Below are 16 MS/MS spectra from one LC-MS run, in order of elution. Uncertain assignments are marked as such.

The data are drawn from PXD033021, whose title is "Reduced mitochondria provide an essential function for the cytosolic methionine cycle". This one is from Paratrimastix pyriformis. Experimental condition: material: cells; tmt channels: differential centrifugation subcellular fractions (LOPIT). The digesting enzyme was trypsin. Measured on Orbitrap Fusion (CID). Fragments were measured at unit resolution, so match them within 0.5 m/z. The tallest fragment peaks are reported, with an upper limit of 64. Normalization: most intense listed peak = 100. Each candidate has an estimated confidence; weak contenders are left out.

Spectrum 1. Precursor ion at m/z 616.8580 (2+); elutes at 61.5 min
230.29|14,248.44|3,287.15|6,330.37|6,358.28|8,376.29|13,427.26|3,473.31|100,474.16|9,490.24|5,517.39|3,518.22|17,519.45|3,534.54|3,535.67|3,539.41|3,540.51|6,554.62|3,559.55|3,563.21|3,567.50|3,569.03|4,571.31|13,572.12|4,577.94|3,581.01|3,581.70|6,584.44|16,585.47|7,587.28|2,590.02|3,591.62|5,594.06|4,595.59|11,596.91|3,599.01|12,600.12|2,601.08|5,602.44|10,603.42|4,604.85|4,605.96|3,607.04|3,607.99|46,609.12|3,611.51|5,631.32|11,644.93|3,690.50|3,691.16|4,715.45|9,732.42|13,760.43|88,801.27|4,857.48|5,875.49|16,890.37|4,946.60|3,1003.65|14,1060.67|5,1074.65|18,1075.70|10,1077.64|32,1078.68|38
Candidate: [TMT6plex]-GAC[Carbamidomethyl]LQ[Deamidated]PK[TMT6plex], 99%
Calculated monoisotopic mass: 1231.7000 Da
Precursor mass error: +1.1 ppm
Species: Paratrimastix pyriformis
Fragment annotation: {"287.15": "b1", "330.37": "a2", "358.28": "b2 or y1-H2O", "376.29": "y1", "473.31": "y2", "474.16": "y2 iso1", "490.24": "a3", "518.22": "b3", "584.44": "y3-H2O", "585.47": "y3-H2O iso1", "602.44": "y3", "607.99": "precursor-H2O++", "631.32": "b4", "715.45": "y4", "732.42": "a5", "760.43": "b5", "857.48": "b6", "875.49": "y5", "946.60": "y6"}

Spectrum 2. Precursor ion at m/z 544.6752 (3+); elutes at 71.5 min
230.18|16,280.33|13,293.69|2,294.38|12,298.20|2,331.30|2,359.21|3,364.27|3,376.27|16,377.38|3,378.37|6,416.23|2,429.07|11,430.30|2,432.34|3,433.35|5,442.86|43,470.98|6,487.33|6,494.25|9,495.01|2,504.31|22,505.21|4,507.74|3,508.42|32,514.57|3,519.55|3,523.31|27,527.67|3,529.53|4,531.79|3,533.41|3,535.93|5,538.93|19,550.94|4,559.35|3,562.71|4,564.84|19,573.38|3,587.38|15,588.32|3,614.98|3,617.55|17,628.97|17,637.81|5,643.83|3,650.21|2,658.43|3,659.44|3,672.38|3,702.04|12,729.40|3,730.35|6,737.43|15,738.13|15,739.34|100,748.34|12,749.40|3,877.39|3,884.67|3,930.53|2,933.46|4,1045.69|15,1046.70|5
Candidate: [TMT6plex]-K[TMT6plex]PAQ[Deamidated]MLQK[TMT6plex], 99%
Calculated monoisotopic mass: 1631.0049 Da
Precursor mass error: -0.7 ppm
Species: Paratrimastix pyriformis
Fragment annotation: {"294.38": "b1++", "359.21": "y1-NH3", "376.27": "y1", "377.38": "y1 iso1", "442.86": "b4++", "487.33": "y2-NH3", "504.31": "y2", "505.21": "y2 iso1", "508.42": "b5++", "523.31": "y7++", "538.93": "precursor-H2O+++", "559.35": "a1", "564.84": "b6++", "587.38": "b1", "588.32": "b1 iso1", "617.55": "y3", "628.97": "b7++", "737.43": "b3-H2O", "748.34": "y4", "749.40": "y4 iso1", "877.39": "y5", "884.67": "b4", "1045.69": "y7", "1046.70": "y7 iso1"}

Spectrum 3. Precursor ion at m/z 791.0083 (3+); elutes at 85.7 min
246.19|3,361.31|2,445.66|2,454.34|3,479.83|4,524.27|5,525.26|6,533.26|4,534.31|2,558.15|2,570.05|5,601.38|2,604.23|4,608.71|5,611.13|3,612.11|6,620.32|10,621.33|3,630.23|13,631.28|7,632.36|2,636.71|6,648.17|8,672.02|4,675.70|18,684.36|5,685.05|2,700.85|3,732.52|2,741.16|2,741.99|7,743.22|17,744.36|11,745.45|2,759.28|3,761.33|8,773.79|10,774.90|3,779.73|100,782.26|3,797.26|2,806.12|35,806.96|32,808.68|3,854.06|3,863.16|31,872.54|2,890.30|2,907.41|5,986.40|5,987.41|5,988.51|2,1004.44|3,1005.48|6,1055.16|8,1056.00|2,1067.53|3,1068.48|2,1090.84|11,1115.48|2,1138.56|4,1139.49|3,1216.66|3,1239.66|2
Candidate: [TMT6plex]-C[Carbamidomethyl]DVAMTC[Carbamidomethyl]ATQNELN[Deamidated]GDDAR, 98%
Calculated monoisotopic mass: 2370.0089 Da
Precursor mass error: -2.5 ppm
Fragment annotation: {"246.19": "y2", "361.31": "y3", "533.26": "y5", "604.23": "b3", "620.32": "b9++", "630.23": "y6-H2O", "648.17": "y6", "675.70": "b10-H2O++ or b10-NH3++", "684.36": "b10++", "743.22": "y7-H2O", "761.33": "y7", "806.12": "b12++", "890.30": "y8", "907.41": "b6", "1004.44": "y9", "1067.53": "b7", "1068.48": "b7 iso1", "1138.56": "b8", "1139.49": "b8 iso1", "1239.66": "b9"}

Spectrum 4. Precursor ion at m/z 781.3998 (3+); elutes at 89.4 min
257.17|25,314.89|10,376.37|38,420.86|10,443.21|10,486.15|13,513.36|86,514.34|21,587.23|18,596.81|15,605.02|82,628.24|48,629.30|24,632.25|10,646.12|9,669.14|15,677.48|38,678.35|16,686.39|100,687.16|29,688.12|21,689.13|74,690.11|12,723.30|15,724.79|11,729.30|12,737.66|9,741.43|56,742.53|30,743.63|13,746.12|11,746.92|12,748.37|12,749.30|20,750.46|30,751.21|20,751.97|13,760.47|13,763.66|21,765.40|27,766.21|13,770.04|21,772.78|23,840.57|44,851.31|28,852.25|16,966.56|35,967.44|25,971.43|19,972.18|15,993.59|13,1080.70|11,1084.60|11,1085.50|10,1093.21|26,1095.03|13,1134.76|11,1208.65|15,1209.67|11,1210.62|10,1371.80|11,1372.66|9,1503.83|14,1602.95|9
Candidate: [TMT6plex]-VNSGTYN[Deamidated]NQYMVIDHK[TMT6plex], 90%
Calculated monoisotopic mass: 2341.1778 Da
Precursor mass error: -0.1 ppm
Species: Paratrimastix pyriformis
Fragment annotation: {"257.17": "y2++", "314.89": "y3++", "376.37": "y1", "420.86": "y5++", "443.21": "b2", "513.36": "y2", "514.34": "y2 iso1", "587.23": "b4", "605.02": "b9++", "628.24": "y3", "629.30": "y3 iso1", "632.25": "y8++", "677.48": "b10-H2O++", "686.39": "b10++", "689.13": "y9++", "741.43": "y4", "742.53": "y4 iso1", "840.57": "y5", "851.31": "b6", "852.25": "b6 iso1", "966.56": "b7", "967.44": "b7 iso1", "971.43": "y6", "1080.70": "b8", "1134.76": "y7", "1208.65": "b9", "1209.67": "b9 iso1", "1371.80": "b10", "1372.66": "b10 iso1"}

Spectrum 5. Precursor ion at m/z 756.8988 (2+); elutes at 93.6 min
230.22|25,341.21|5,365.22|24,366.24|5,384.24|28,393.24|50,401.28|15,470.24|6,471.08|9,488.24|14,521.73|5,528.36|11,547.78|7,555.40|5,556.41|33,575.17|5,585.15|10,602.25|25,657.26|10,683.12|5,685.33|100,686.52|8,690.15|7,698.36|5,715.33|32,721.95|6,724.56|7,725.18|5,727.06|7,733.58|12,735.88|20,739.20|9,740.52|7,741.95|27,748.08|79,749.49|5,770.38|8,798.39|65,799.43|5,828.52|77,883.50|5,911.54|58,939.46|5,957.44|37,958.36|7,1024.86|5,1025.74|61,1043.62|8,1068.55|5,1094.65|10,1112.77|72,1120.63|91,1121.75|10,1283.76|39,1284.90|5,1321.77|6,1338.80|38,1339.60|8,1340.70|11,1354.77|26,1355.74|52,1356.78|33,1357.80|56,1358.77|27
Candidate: [TMT6plex]-YYEILNSPER, 99%
Calculated monoisotopic mass: 1511.7823 Da
Precursor mass error: +0.5 ppm
Species: Paratrimastix pyriformis
Fragment annotation: {"365.22": "a1", "384.24": "y3-NH3", "393.24": "b1", "401.28": "y3", "488.24": "y4", "528.36": "a2", "556.41": "b2", "585.15": "y5-NH3", "602.25": "y5", "657.26": "a3", "685.33": "b3", "686.52": "b3 iso1", "698.36": "y6-NH3", "715.33": "y6", "748.08": "precursor-H2O++", "770.38": "a4", "798.39": "b4", "799.43": "b4 iso1", "828.52": "y7", "883.50": "a5", "911.54": "b5", "939.46": "y8-H2O", "957.44": "y8", "958.36": "y8 iso1", "1025.74": "b6", "1094.65": "b7-H2O", "1112.77": "b7", "1120.63": "y9", "1121.75": "y9 iso1", "1321.77": "b9-NH3", "1338.80": "b9"}

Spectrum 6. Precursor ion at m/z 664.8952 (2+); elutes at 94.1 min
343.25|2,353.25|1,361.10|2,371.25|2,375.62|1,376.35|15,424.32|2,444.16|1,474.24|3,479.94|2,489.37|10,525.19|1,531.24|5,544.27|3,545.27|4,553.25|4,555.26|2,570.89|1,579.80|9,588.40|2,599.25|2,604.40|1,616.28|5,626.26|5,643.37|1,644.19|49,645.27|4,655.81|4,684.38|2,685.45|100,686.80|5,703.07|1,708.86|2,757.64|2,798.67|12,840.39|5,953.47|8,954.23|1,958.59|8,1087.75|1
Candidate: AVAEC[Carbamidomethyl]LPVLK[TMT6plex], 99%
Calculated monoisotopic mass: 1327.7736 Da
Precursor mass error: +1.7 ppm
Species: Paratrimastix pyriformis
Fragment annotation: {"343.25": "a4", "376.35": "y1", "489.37": "y2", "531.24": "b5", "544.27": "y7++", "579.80": "y8++", "588.40": "y3", "616.28": "a6", "626.26": "b6-H2O", "644.19": "b6", "645.27": "b6 iso1", "655.81": "precursor-H2O++", "685.45": "y4", "798.67": "y5", "840.39": "b8", "953.47": "b9", "958.59": "y6"}

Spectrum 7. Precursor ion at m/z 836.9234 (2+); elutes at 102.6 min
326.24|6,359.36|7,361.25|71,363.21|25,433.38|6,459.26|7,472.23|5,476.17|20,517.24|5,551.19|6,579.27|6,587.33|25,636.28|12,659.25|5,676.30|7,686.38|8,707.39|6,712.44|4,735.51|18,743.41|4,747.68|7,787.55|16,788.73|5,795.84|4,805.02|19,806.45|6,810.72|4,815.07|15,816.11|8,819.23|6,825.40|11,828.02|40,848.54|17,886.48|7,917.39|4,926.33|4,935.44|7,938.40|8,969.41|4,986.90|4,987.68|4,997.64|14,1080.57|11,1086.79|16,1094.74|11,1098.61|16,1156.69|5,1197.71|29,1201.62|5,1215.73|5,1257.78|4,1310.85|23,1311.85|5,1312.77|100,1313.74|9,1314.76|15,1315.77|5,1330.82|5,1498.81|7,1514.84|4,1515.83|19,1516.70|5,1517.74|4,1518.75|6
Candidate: [TMT6plex]-EGYGVLSYVN[Deamidated]GER, 98%
Calculated monoisotopic mass: 1671.8307 Da
Precursor mass error: +0.9 ppm
Species: Paratrimastix pyriformis
Fragment annotation: {"359.36": "b1", "361.25": "y3", "459.26": "y4-NH3", "476.17": "y4", "579.27": "b3", "636.28": "b4", "707.39": "a5", "735.51": "b5", "825.40": "y7", "828.02": "precursor-H2O++", "848.54": "b6", "935.44": "b7", "938.40": "y8", "1080.57": "b8-H2O", "1094.74": "y10", "1098.61": "b8", "1197.71": "b9", "1257.78": "y11", "1312.77": "b10", "1313.74": "b10 iso1", "1314.76": "y12", "1315.77": "y12 iso1", "1498.81": "b12"}

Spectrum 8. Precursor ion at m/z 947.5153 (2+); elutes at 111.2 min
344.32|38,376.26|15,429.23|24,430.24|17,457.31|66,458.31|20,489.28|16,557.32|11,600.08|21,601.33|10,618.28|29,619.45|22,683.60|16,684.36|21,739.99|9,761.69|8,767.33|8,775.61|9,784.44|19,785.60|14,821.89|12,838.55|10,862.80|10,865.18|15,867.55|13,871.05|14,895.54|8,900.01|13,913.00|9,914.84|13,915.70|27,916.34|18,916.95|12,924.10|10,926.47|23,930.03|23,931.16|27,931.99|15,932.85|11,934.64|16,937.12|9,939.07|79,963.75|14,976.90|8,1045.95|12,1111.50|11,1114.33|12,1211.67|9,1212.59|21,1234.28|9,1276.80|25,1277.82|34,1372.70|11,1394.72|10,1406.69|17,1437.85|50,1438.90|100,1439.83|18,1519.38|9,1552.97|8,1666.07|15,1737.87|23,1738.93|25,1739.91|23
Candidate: [TMT6plex]-NLPETFTEDQ[Deamidated]LK[TMT6plex], 99%
Calculated monoisotopic mass: 1893.0137 Da
Precursor mass error: +1.2 ppm
Species: Paratrimastix pyriformis
Fragment annotation: {"344.32": "b1", "376.26": "y1", "429.23": "a2", "457.31": "b2", "458.31": "b2 iso1", "489.28": "y2", "601.33": "y3-NH3", "618.28": "y3", "683.60": "b4", "767.33": "b5-NH3", "784.44": "b5", "963.75": "y6", "1211.67": "y8", "1276.80": "b9", "1437.85": "y10"}

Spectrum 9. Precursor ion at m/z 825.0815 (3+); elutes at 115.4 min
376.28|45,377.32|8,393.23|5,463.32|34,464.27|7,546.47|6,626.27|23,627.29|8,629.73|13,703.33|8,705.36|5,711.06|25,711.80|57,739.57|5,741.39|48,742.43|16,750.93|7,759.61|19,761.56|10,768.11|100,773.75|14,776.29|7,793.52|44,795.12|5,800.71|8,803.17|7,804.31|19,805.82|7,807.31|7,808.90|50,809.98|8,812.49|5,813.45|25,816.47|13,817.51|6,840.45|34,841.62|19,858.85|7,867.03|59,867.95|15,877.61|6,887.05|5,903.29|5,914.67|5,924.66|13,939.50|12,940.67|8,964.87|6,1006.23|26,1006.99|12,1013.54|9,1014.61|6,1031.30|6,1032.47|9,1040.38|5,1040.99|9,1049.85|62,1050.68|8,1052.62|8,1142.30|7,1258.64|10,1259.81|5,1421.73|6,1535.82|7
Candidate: [TMT6plex]-YN[Deamidated]SGSYNNQYLVVDYSK[TMT6plex], 55%; [TMT6plex]-YNSGSYNN[Deamidated]QYLVVDYSK[TMT6plex], 15%; [TMT6plex]-YNSGSYN[Deamidated]NQYLVVDYSK[TMT6plex], 15%; [TMT6plex]-YNSGSYNNQ[Deamidated]YLVVDYSK[TMT6plex], 10%
Species: Paratrimastix pyriformis
Fragment annotation for the leading candidate: {"376.28": "y1", "377.32": "y1 iso1", "393.23": "b1", "463.32": "y2", "464.27": "y2 iso1", "626.27": "y3", "627.29": "y3 iso1", "629.73": "b9++", "711.80": "b10++", "741.39": "y4", "742.43": "y4 iso1", "768.11": "b11++", "840.45": "y5", "841.62": "y5 iso1", "867.03": "b13++", "924.66": "b14++", "939.50": "y6", "940.67": "y6 iso1", "1006.23": "b15++", "1032.47": "y16-NH3++ or y16-H2O++", "1040.99": "y16++", "1049.85": "b16++", "1052.62": "y7", "1258.64": "b9", "1259.81": "b9 iso1", "1421.73": "b10"}

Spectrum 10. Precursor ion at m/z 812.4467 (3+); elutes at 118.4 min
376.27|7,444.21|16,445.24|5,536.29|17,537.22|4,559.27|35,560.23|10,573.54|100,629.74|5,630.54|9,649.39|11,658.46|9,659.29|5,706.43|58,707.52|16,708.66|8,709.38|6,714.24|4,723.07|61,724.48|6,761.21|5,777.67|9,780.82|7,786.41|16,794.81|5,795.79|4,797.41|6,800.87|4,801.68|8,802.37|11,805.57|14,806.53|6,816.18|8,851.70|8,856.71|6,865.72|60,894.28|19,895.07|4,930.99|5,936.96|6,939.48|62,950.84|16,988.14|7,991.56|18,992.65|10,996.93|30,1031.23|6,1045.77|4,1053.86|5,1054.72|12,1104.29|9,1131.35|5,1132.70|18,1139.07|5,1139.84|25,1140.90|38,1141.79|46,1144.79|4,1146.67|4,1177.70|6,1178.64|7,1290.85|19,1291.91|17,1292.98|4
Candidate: [TMT6plex]-VDDNK[TMT6plex]DLGQ[Deamidated]WVGLC[Carbamidomethyl]K[TMT6plex], 95%
Calculated monoisotopic mass: 2434.3135 Da
Precursor mass error: +2.0 ppm
Species: Paratrimastix pyriformis
Fragment annotation: {"376.27": "y1", "444.21": "b2", "445.24": "b2 iso1", "536.29": "y2", "537.22": "y2 iso1", "559.27": "b3", "560.23": "b3 iso1", "573.54": "b6++", "649.39": "y3", "658.46": "b8++", "706.43": "y4", "707.52": "y4 iso1", "723.07": "b9++", "805.57": "y5", "806.53": "y5 iso1", "816.18": "b10++", "865.72": "b11++", "894.28": "b12++", "939.48": "y12++", "950.84": "b13++", "991.56": "y6", "992.65": "y6 iso1", "996.93": "y13++", "1177.70": "y8", "1290.85": "y9", "1291.91": "y9 iso1"}

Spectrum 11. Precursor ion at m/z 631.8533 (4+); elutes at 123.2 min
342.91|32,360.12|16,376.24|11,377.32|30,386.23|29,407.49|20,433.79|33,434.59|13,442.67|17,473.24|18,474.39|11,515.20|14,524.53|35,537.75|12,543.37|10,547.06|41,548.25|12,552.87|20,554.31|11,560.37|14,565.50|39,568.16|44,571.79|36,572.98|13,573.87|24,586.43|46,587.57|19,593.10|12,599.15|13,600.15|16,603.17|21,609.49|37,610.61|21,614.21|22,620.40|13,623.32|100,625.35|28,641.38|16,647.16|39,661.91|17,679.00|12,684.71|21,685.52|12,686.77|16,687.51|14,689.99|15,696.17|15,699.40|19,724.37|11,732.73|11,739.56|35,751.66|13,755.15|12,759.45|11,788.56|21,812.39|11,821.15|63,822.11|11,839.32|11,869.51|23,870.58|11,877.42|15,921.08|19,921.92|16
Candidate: [TMT6plex]-AVFHSLYVEN[Deamidated]GAHGLLLLGQR, 95%
Calculated monoisotopic mass: 2523.3801 Da
Precursor mass error: +1.6 ppm
Species: Paratrimastix pyriformis
Fragment annotation: {"342.91": "b4++", "360.12": "y3", "386.23": "b5++", "473.24": "y4", "524.53": "b7++", "568.16": "y11++", "571.79": "b14+++", "573.87": "b8++", "586.43": "y5", "587.57": "y5 iso1", "609.49": "b15+++", "625.35": "y12++", "647.16": "b16+++", "689.99": "y13++", "696.17": "b10++", "699.40": "y6", "724.37": "b11++", "739.56": "y14++", "821.15": "y15++", "869.51": "y8", "870.58": "y8 iso1", "877.42": "y16++", "921.08": "y17++"}

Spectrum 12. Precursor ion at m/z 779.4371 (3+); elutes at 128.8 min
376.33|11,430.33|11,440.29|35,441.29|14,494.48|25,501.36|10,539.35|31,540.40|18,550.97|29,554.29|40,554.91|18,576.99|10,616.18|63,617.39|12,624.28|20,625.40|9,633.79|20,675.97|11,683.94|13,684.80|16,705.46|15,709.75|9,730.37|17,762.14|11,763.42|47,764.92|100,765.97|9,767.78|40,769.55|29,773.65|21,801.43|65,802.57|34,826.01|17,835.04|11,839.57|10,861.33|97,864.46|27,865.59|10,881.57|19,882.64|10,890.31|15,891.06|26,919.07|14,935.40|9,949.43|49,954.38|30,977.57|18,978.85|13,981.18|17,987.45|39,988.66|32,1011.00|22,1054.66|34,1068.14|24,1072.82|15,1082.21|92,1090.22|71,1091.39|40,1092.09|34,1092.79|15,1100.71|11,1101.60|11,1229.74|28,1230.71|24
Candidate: [TMT6plex]-SIADNAWIEILTPSRPPAR, 99%
Calculated monoisotopic mass: 2335.2851 Da
Precursor mass error: +1.9 ppm
Species: Paratrimastix pyriformis
Fragment annotation: {"430.33": "b2", "440.29": "y4", "441.29": "y4 iso1", "501.36": "b3", "554.29": "y10++", "616.18": "b4", "730.37": "b5", "773.65": "precursor-H2O+++", "801.43": "b6", "802.57": "b6 iso1", "861.33": "y15++", "864.46": "y8-NH3", "865.59": "y8-NH3 iso1", "881.57": "y8", "882.64": "y8 iso1", "949.43": "b15++", "954.38": "y17++", "987.45": "b7", "1011.00": "y18++", "1100.71": "b8", "1229.74": "b9", "1230.71": "b9 iso1"}

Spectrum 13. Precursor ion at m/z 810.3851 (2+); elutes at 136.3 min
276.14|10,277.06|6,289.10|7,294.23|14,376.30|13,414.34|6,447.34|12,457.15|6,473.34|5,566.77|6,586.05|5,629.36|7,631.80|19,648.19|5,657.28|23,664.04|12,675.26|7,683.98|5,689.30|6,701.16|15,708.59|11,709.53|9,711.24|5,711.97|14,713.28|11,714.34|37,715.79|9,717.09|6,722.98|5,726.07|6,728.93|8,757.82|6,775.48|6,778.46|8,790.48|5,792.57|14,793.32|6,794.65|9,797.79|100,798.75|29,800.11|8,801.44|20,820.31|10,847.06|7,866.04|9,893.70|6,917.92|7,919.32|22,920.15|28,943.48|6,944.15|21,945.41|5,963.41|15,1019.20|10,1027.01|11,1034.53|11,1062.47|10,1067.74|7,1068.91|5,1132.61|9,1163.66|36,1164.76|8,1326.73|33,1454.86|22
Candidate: [TMT6plex]-AIGWYVDEYQM[Oxidation], 99%
Calculated monoisotopic mass: 1618.7540 Da
Precursor mass error: +1.0 ppm
Species: Paratrimastix pyriformis
Fragment annotation: {"276.14": "y2-H2O", "294.23": "y2", "414.34": "b2", "457.15": "y3", "586.05": "y4", "629.36": "a4", "657.28": "b4", "701.16": "y5", "792.57": "a5", "800.11": "y6", "801.44": "precursor-H2O++", "820.31": "b5", "919.32": "b6", "945.41": "y7-H2O", "963.41": "y7", "1034.53": "b7", "1163.66": "b8", "1164.76": "b8 iso1", "1326.73": "b9", "1454.86": "b10"}

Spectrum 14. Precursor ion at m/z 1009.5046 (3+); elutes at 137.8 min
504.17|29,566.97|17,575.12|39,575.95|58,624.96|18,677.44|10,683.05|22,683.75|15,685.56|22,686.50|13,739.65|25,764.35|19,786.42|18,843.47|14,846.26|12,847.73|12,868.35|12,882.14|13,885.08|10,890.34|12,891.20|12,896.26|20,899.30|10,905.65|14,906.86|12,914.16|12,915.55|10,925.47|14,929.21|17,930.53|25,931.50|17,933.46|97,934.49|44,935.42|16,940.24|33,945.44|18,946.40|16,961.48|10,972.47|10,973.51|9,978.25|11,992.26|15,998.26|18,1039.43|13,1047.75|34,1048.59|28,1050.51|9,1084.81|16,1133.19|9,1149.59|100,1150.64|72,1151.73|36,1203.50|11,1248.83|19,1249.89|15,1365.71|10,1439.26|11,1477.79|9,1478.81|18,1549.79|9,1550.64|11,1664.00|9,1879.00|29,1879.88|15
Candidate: [TMT6plex]-LQTLTM[Oxidation]PGNYLN[Deamidated]GEVPQC[Carbamidomethyl]FITNNR, 70%; [TMT6plex]-LQTLTM[Oxidation]PGN[Deamidated]YLNGEVPQC[Carbamidomethyl]FITNNR, 10%
Fragment annotation for the leading candidate: {"504.17": "y4", "575.12": "y9++", "624.96": "y10++", "764.35": "y6", "786.42": "b5", "915.55": "b6-H2O", "930.53": "b15-H2O++", "933.46": "b6", "934.49": "b6 iso1", "961.48": "y16-H2O++", "1047.75": "y18++", "1149.59": "y9", "1150.64": "y9 iso1", "1477.79": "b11", "1549.79": "y13"}

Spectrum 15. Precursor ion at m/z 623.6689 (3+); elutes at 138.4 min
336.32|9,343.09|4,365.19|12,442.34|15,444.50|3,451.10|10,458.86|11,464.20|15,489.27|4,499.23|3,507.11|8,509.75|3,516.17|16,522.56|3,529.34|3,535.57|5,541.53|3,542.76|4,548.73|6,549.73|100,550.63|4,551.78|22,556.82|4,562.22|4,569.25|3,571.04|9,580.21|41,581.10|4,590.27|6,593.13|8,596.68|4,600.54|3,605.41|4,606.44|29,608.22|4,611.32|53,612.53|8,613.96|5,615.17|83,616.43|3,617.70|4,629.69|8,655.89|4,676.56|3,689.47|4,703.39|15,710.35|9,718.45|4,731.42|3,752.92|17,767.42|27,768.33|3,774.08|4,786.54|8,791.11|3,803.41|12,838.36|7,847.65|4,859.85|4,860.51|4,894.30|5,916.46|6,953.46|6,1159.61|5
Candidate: [TMT6plex]-LVSC[Carbamidomethyl]GGLDAGVFVW[Trp->Kynurenin]R, 90%
Calculated monoisotopic mass: 1867.9817 Da
Precursor mass error: +1.7 ppm
Species: Paratrimastix pyriformis
Fragment annotation: {"365.19": "y2", "442.34": "b2", "458.86": "b7++", "464.20": "y3", "516.17": "b8++", "529.34": "b3", "551.78": "b9++", "562.22": "y10++", "580.21": "b10++", "611.32": "y4", "629.69": "b11++", "689.47": "b4", "703.39": "b12++", "710.35": "y5", "752.92": "b13++", "767.42": "y6", "768.33": "y6 iso1", "803.41": "b6", "838.36": "y7", "916.46": "b7", "953.46": "y8", "1159.61": "b10"}

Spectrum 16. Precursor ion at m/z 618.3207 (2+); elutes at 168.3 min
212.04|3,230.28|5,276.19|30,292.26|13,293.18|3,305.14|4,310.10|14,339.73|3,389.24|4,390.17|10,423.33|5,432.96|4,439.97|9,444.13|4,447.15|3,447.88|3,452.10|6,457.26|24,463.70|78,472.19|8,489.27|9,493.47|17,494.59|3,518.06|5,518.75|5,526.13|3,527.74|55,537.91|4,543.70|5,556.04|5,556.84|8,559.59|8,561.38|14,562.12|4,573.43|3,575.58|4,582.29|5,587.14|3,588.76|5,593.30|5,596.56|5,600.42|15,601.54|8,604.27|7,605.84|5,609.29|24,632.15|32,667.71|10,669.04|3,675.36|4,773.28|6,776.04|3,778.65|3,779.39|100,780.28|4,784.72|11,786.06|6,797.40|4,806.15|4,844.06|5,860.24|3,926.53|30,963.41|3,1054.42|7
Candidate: [TMT6plex]-SLMAFFQY, 99%
Calculated monoisotopic mass: 1234.6259 Da
Precursor mass error: +0.7 ppm
Species: Paratrimastix pyriformis
Fragment annotation: {"292.26": "y2-H2O", "310.10": "y2", "457.26": "y3", "561.38": "b3", "587.14": "y4-NH3", "609.29": "precursor-H2O++", "632.15": "b4", "675.36": "y5", "779.39": "b5", "780.28": "b5 iso1", "926.53": "b6", "1054.42": "b7"}